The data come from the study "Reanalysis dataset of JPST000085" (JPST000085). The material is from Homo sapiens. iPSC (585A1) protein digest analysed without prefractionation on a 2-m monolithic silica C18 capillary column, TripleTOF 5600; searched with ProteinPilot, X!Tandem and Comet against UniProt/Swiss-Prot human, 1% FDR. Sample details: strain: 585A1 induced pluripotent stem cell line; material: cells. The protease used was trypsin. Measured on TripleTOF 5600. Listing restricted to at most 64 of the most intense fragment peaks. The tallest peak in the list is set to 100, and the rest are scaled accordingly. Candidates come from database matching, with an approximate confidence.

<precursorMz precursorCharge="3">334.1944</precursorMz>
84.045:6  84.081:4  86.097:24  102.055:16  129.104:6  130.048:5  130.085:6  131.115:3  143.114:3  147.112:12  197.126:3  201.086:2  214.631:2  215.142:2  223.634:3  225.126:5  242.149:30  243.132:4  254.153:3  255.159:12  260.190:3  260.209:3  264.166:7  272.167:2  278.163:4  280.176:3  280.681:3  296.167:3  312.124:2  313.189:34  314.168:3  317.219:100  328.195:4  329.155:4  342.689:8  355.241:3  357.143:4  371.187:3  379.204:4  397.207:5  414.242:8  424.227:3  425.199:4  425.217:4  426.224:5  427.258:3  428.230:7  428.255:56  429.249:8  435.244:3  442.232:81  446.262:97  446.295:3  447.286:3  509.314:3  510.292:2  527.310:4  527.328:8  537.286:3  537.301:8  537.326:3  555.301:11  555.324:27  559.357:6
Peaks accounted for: [(147.112, "y1 +K"), (317.219, "y3 +GL"), (446.262, "y4 +E"), (223.634, "y4^2"), (280.176, "y5^2 +I"), (242.149, "b2 +LQ"), (313.189, "b3 +A"), (442.232, "b4 +E"), (555.324, "b5 +I"), (129.104, "y1-18"), (130.085, "y1-17"), (428.255, "y4-18"), (214.631, "y4-18^2"), (435.244, "y8-18^2"), (225.126, "b2-17"), (424.227, "b4-18"), (425.199, "b4-17"), (537.301, "b5-18"), (328.195, "precursor-18^3"), (201.086, "internal AE"), (243.132, "internal EI"), (84.045, "immonium E-18"), (84.081, "immonium K-17"), (86.097, "immonium L/I"), (102.055, "immonium E")]
Hits:
* LQAEIEGLK (prob. 99%)
Modifications: none
Chemical formula: C44H77N11O15
Intensity explained: 76%
Cleavages seen: 6 of 8
Source protein: Keratin, type II cytoskeletal 8 (KRT8, P05787)
Residues: 317-325
Precursor neutral mass: 999.561 Da
Order taken from the database: L1-Q2, G7-L8